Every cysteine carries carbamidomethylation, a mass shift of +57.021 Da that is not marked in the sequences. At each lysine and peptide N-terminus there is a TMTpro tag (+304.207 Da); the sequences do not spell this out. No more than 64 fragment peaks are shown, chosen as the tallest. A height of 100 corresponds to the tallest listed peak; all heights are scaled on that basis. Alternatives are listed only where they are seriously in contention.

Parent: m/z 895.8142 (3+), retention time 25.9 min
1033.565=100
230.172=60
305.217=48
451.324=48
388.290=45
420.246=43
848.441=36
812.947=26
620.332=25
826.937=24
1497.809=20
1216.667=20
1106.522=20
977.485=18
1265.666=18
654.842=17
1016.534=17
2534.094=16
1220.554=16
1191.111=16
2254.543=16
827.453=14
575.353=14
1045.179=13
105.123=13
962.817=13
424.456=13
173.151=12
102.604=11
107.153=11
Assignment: DEALDEENKPGGQQDK
Chance of being right: 0.99
Modified residues: only the fixed ones
Elemental formula: C95[13C]21H188N24[15N]6O41
Calculated mass: 2684.4075 Da
Precursor mass error: +4.9 ppm
Matched intensity: 52%
Bond coverage: 8 of 15
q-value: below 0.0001
Protein match: Microtubule-associated protein 1A (Map1a, Q9QYR6)
Position in protein: 1376-1391
Organism: Mus musculus
Order not fixed by the main ion series: E2-A3, L4-D5, P10-D15
Matched peaks: 1033.565 is y7, 305.217 is intact tag, 451.324 is y1, 420.246 is b1, 848.441 is b5, 620.332 is b3, 826.937 is b9²⁺, 1106.522 is b7, 977.485 is b6, 1016.534 is y7-NH3, 1220.554 is b8

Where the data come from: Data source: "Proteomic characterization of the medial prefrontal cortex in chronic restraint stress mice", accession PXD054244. The analysed material came from Mus musculus. Recorded for this sample: material: medial prefrontal cortex. Digest: trypsin. The measurements were made on Orbitrap Fusion Lumos.